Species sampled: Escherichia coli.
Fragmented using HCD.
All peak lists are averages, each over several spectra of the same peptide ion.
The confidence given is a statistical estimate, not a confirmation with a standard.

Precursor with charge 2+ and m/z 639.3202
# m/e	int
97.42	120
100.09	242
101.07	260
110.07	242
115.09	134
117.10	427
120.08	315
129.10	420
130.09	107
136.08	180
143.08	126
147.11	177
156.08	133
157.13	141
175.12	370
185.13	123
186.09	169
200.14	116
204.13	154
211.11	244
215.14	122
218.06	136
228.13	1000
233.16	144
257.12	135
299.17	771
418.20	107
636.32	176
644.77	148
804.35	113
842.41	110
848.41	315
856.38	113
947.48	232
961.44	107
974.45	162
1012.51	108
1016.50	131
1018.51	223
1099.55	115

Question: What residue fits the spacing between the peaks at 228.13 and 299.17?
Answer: The gap is 71.04, which matches alanine (A), residue mass 71.04.

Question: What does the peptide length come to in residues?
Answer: 12 residues long.

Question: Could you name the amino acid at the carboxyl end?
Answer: The residue is arginine (R).

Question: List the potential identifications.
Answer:
  VQAV[+31.9898]STELGGER, probability 99%

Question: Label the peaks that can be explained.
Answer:
| m/z | ion |
|---|---|
| 175.12 | y1 |
| 418.20 | y4 |
| 848.41 | y8 |
| 228.13 | b2 |
| 299.17 | b3 |
| 211.11 | b2-NH3 |
| 200.14 | a2 |
| 101.07 | imm Q |

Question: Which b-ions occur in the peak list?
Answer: b2 and b3.

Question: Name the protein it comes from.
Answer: Transcription termination/antitermination protein NusA (nusA, P0AFF6), residues 259 to 270.

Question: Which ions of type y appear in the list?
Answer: y1, y4 and y8.

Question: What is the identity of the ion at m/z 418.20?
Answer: The signal at m/z 418.20 is annotated y4: the last 4 residues (GGER), charge 1+.